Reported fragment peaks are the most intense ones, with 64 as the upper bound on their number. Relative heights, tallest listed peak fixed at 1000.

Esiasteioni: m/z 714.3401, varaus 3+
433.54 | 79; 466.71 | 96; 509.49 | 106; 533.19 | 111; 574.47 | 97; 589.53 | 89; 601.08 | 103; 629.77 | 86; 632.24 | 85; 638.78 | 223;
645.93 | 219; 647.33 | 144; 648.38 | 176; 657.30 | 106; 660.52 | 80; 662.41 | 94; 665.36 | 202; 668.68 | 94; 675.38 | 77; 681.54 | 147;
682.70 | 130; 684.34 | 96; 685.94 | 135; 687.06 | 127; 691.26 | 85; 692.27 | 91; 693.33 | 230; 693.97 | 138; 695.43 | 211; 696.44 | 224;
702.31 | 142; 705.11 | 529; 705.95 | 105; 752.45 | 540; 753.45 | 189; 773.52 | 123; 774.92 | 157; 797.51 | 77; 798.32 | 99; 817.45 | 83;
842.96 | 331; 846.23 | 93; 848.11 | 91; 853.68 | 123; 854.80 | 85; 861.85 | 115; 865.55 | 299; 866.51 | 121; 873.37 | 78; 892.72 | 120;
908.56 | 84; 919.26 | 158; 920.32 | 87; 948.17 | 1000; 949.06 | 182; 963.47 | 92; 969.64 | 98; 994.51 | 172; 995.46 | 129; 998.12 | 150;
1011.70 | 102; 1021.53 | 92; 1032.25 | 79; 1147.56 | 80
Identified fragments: 665.36: y6+, 752.45: y7+, 865.55: y8+, 433.54: y8++, 994.51: y9+, 948.17: y18++, 1021.53: y19++, 692.27: b7+, 1147.56: b11+, 574.47: b11++, 638.78: b12++, 695.43: b13++, 998.12: b19++, 647.33: y6-H2O+, 648.38: y6-NH3+, 753.45: y7+ 13C, 866.51: y8+ 13C, 995.46: y9+ 13C
Suggested sequence: VM[Oxidation]GDTGDKVDIELSDNAFAK (99%)
Formula: C90H145N23O35S | Theoretical neutral mass: 2139.9994 Da | Explained intensity: 40% | Bond coverage: 8 of 19 | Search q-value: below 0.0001 | Neutral mass: 2139.998 Da | Order not fixed by the main ion series: G3-D7, K8-I11, D15-A19

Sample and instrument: The study's record names Bathymodiolus thermophilus and Bathymodiolus azoricus. Recorded for this sample: material: gill tissue. Protease: trypsin. Low-resolution MS/MS; allow 0.5 m/z on fragment masses.